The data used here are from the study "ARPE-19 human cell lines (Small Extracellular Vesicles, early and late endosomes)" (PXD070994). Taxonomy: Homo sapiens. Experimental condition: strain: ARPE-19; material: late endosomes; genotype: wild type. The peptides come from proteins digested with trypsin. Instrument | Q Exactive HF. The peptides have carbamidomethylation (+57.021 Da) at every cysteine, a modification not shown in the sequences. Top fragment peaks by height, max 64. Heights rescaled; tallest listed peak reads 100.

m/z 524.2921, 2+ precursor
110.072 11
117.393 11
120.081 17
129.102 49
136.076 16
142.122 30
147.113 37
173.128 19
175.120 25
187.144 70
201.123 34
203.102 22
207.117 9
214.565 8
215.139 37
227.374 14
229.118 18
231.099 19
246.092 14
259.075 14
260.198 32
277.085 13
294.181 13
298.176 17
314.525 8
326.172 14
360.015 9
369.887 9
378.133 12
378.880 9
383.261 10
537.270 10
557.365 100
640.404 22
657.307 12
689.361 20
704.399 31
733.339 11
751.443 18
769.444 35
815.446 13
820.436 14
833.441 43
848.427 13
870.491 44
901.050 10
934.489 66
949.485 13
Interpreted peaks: y1-H2O (129.102); y1 (147.113); internal SI-CO (173.128); a2 (187.144); internal SI (201.123); internal TE-CO (203.102); b2 (215.139); internal TE (231.099); internal EM(ox)-H2O (259.075); y2 (260.198); internal EM(ox) (277.085); internal PSI (298.176); b3-H2O (326.172); internal TEM(ox) (378.133); y5 (557.365); y6-CH4SO (640.404); y6 (704.399); y7-CH4SO (769.444); y7 (833.441); y8-CH4SO (870.491); y8 (934.489)
Best candidate: ITEM(ox)PSIIK 99%
Elemental formula: C46H82N10O15S | Calculated monoisotopic mass: 1046.5682 Da | Mass error: +1.4 ppm | Protein: DnaJ homolog subfamily C member 13 (DNAJC13, O75165) | Position in protein: 1494-1502 | Protein's organism: Homo sapiens | Precursor neutral mass: 1046.570 Da | Stretches of unproven order: P5-I7